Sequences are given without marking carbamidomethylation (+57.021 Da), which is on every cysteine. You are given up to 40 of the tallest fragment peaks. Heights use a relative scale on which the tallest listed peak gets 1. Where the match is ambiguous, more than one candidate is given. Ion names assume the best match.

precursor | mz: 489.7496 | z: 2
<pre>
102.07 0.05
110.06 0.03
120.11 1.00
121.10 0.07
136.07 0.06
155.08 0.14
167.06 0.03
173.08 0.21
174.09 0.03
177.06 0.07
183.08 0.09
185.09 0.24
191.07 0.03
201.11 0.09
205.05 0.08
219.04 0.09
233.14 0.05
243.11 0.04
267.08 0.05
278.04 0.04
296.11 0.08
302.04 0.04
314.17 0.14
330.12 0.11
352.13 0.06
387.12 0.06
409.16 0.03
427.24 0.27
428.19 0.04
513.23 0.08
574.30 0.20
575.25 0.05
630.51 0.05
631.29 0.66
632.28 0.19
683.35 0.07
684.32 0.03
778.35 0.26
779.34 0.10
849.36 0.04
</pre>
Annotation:
  102.07 a1
  120.11 imm F
  167.06 y1-H2O
  173.08 a2
  183.08 b2-H2O
  185.09 y1
  201.11 b2
  296.11 y2-H2O
  314.17 y2
  330.12 b3-H2O
  387.12 b4-H2O
  409.16 y3-H2O
  427.24 y3
  428.19 y3 isotope
  574.30 y4
  575.25 y4 isotope
  631.29 y5
  632.28 y5 isotope
  778.35 y6
  779.34 y6 isotope
  849.36 y7
Rank 1: EAFGFIER[+10.0083]
Probability correct: 99%
Molecular formula: C39[13C]6H65N7[15N]4O13
Error: +0.0 ppm
Matched intensity: 78%
Bonds covered: 7 of 7
From protein: Cold shock domain-containing protein E1 (CSDE1, O75534)
Taxon: Homo sapiens
Order not shown by the fragments: none

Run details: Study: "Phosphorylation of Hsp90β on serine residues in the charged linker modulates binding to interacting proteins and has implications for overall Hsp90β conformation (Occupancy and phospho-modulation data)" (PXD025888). The material is from Homo sapiens. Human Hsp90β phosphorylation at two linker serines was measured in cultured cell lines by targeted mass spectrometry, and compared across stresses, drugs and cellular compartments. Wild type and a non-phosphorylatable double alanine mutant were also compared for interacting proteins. The mass spectrometer was Orbitrap Fusion. The fragment scans are low resolution (about ±0.5 m/z).